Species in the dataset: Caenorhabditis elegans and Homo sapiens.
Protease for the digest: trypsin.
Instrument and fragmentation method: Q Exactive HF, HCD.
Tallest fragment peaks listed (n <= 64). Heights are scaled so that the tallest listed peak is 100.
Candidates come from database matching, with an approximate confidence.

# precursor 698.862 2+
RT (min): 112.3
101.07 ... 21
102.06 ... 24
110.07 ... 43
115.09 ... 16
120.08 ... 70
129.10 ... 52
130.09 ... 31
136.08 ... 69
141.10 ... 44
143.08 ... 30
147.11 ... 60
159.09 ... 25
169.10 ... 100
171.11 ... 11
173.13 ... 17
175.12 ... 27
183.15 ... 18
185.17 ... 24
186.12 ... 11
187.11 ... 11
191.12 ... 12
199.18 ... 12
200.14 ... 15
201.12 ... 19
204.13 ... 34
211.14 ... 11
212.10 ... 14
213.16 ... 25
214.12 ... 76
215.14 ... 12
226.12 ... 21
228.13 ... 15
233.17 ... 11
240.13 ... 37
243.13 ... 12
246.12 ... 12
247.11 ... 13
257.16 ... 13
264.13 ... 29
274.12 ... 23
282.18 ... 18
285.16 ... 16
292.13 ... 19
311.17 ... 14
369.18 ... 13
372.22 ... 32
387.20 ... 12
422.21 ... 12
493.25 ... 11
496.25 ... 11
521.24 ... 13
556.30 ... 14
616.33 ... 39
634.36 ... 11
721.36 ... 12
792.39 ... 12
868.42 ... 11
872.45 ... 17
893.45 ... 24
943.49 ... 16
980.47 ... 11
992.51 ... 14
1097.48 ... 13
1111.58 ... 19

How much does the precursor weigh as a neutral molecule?
Result 1395.709 Da; calc: (m/z − 1.00728) × 2.

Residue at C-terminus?
The residue is lysine (K).

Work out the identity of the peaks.
y_1 (147.11); y_2 (204.13); y_4 (422.21); y_5 (493.25); y_7 (721.36); y_8 (792.39); y_9 (893.45); y_10 (992.51); b_2 (292.13); y_1-18 (129.10); y_1-17 (130.09); y_2-18 (186.12); y_2-17 (187.11); b_2-18 (274.12); b_3-18 (387.20); a_1 (101.07); a_2 (264.13); Imm-E (102.06); Imm-Y (136.08)

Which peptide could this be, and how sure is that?
QYIVTAVEASMGK (confidence 99%)

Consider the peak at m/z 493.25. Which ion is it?
m/z: 493.25 | Ion: y_5 | Description: the last 5 residues (ASMGK), charge 1+